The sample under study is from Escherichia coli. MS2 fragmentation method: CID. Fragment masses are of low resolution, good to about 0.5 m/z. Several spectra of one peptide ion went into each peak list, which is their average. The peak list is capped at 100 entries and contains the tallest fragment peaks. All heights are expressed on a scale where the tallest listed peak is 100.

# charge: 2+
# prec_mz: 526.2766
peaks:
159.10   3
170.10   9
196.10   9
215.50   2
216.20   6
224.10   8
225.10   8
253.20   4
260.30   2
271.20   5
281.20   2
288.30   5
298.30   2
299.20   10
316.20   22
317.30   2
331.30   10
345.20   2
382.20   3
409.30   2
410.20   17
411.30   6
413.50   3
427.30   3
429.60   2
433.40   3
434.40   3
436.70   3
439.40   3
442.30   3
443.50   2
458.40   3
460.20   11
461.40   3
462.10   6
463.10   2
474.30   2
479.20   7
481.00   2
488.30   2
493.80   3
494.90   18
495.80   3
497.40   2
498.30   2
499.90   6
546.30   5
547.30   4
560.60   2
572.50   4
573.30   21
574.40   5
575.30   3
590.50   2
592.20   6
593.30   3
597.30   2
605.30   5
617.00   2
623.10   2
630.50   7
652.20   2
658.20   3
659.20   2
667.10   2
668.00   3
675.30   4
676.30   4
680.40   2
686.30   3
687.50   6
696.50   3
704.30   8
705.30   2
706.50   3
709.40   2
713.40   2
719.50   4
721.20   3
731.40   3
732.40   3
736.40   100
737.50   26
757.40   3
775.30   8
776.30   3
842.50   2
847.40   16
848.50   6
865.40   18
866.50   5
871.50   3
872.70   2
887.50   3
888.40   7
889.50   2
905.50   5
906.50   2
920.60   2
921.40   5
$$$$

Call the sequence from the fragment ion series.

Precursor m/z 526.2766, charge 2+, neutral mass 1050.539 Da.

y series from the C-terminal end, starting value H2O + H+ (19.018):
y? 331.30: +312.28 = tentatively R + R
y? 460.20: +128.90 = E
y? 573.30: +113.10 = L/I
y? 736.40: +163.10 = Y
y? 865.40: +129.00 = E
Between the last y ion and the whole peptide (MH+): 186.15 = W

In the b series, reading runs from the N-terminus and begins at a proton (1.007):
b2 316.20: +315.19 = a gap that could be E + W
b3 479.20: +163.00 = Y
b4 592.20: +113.00 = L/I
b5 721.20: +129.00 = E
b7 905.50: +184.30 = a gap that could be A + L/I, or P + S
How far from the last b ion to MH+ minus water? 128.04 = K/Q

Sequence with mass gaps: WEYLE{184.30}(K/Q). I and L are not distinguished.

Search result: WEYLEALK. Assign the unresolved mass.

184.30: AL, 184.121 by calculation
The peptide's calculated mass is 1050.539 Da.

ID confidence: almost certain
Fragment matches: [(316.20, "b2"), (331.30, "y3"), (460.20, "y4"), (461.40, "y4 M+1"), (479.20, "b3"), (573.30, "y5"), (574.40, "y5 M+1"), (592.20, "b4"), (593.30, "b4 M+1"), (721.20, "b5"), (736.40, "y6"), (737.50, "y6 M+1"), (847.40, "y7-H2O"), (865.40, "y7"), (866.50, "y7 M+1"), (905.50, "b7"), (906.50, "b7 M+1")]